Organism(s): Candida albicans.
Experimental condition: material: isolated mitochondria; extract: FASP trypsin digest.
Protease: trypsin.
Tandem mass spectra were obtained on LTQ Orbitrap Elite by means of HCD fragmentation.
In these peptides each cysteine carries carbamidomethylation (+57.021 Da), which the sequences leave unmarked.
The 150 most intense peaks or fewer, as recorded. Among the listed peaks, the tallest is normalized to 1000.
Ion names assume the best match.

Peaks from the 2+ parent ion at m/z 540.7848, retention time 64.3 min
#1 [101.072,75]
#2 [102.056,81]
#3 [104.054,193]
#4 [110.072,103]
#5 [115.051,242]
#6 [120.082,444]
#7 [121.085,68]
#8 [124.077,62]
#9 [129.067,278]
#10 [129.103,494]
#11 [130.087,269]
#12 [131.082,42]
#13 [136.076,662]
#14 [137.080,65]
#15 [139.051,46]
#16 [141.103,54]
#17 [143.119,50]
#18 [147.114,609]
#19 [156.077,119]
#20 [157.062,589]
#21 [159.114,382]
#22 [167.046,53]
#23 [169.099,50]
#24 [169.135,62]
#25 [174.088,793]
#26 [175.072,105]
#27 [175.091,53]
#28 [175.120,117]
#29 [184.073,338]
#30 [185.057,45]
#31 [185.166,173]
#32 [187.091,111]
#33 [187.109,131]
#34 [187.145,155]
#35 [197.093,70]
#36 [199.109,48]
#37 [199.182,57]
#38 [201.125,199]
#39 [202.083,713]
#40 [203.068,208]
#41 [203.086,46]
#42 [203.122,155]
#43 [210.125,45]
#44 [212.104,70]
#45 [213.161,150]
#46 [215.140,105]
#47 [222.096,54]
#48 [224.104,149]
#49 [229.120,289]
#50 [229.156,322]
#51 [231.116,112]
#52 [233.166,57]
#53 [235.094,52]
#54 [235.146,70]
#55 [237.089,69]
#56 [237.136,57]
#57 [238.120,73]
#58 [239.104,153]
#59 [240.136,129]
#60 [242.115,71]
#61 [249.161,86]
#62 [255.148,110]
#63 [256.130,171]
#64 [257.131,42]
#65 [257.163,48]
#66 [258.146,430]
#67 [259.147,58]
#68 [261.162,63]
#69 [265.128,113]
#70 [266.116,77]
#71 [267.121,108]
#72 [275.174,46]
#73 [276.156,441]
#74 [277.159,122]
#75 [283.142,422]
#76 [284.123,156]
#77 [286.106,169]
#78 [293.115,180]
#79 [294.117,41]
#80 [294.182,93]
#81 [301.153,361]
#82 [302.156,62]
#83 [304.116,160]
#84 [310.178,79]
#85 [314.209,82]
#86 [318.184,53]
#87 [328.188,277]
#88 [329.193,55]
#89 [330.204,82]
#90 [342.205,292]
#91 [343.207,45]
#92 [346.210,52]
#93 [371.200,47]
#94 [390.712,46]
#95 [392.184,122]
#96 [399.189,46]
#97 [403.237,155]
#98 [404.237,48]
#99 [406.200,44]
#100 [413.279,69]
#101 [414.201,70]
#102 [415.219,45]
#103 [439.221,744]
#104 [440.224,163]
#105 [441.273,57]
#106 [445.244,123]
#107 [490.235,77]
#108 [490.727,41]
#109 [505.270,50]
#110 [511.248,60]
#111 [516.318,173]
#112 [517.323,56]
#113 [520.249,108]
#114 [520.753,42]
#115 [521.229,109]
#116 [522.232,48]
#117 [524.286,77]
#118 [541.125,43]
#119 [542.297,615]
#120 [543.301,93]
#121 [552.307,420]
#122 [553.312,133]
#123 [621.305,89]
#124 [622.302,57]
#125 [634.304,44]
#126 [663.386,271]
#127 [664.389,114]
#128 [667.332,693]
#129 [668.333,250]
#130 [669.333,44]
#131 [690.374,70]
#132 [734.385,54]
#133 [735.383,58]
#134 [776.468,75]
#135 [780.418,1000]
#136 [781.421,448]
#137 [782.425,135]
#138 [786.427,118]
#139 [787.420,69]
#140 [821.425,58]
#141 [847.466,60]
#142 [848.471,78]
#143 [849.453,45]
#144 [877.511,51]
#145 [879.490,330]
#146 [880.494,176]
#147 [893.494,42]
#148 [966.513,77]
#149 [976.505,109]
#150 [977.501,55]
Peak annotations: 102.06 = imm. E, 129.10 = y1-H2O, 130.09 = y1-NH3, 136.08 = imm. Y, 137.08 = imm. Y 13C, 147.11 = y1, 159.11 = internal SV-CO, 169.10 = internal SV-H2O, 174.09 = a2, 175.09 = a2 13C, 184.07 = b2-H2O, 185.06 = b2-NH3, 185.17 = internal VI-CO, 187.11 = internal SV, 201.13 = internal ID-CO, 202.08 = b2, 203.09 = b2 13C, 213.16 = internal VI, 229.12 = internal ID, 249.16 = internal IY-CO, 258.15 = y2-H2O, 259.15 = y2-H2O 13C, 276.16 = y2, 277.16 = internal IY, 283.14 = b3-H2O, 284.12 = b3-NH3, 293.12 = internal YE, 294.12 = internal YE 13C, 301.15 = b3, 302.16 = b3 13C, 328.19 = internal VID, 329.19 = internal VID 13C, 342.21 = internal IDI, 343.21 = internal IDI 13C, 390.71 = y6++, 392.18 = internal DIY, 406.20 = internal IYE, 415.22 = internal SVID, 439.22 = y3, 440.22 = y3 13C, 441.27 = internal VIDI, 505.27 = internal IDIY, 521.23 = internal DIYE, 522.23 = internal DIYE 13C, 552.31 = y4, 553.31 = y4 13C, 667.33 = y5, 668.33 = y5 13C, 669.33 = y5 13C2, 780.42 = y6, 781.42 = y6 13C, 782.43 = y6 13C2, 879.49 = y7, 880.49 = y7 13C, 966.51 = y8
Best match: NSVIDIYEK [99%]
Modifications: none; Elemental formula: C48H77N11O17; Precursor error: +4.8 ppm; Matched intensity: 58%; Backbone bonds with an ion: 8 of 8; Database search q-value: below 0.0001; Protein's organism: Candida albicans